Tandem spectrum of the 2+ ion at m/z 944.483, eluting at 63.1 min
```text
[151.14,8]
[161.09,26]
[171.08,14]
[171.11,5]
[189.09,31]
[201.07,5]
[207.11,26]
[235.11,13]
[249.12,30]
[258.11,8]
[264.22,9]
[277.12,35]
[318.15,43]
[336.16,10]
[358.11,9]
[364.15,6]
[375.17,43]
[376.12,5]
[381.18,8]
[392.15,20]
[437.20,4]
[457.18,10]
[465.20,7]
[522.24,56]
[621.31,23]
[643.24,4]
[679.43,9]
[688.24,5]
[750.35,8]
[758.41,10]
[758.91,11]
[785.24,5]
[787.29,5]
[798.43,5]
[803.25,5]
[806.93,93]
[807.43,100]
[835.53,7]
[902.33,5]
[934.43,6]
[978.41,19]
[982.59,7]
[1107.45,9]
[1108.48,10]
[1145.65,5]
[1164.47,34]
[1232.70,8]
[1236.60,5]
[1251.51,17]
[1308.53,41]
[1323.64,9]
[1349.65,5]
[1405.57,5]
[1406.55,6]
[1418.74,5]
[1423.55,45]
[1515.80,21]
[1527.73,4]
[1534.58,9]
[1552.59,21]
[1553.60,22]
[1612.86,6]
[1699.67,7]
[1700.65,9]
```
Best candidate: SSTPPGESYFGVSSLQLK[Label:2H(4)]
Probability correct: 95%
Modified residues: a SILAC label on K18
Elemental formula: C84H126[2H]4N20O29
Calculated mass: 1886.9564 Da
Intensity explained: 29%
Cleavages seen: 10 of 17
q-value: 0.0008
Protein match: Serine/arginine repetitive matrix protein 2 (SRRM2, Q9UQ35)
Position in protein: 1041-1058
Neutral mass: 1886.951 Da
Residues whose order the peaks leave open: S1-T3, G6-E7, G11-V12, S13-Q16
Peak labels: 151.14 -> y1; 258.11 -> b3-H2O; 264.22 -> y2; 679.43 -> y6; 758.41 -> y14 2+; 758.91 -> y14 2+ 13C; 798.43 -> y15-NH3 2+; 806.93 -> y15 2+; 807.43 -> y15 2+ 13C; 835.53 -> y8; 982.59 -> y9; 1145.65 -> y10; 1232.70 -> y11; 1418.74 -> y13; 1515.80 -> y14; 1612.86 -> y15

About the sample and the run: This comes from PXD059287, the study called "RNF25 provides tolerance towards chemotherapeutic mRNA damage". Sampled organism(s): Homo sapiens. Sample conditions: strain: HAP1; material: cells; dose: 5 µM; time: 4 hours; extract: diGly (ubiquitin remnant) peptide enrichment. Digest: trypsin. MS/MS on Q Exactive Plus, fragmentation by HCD.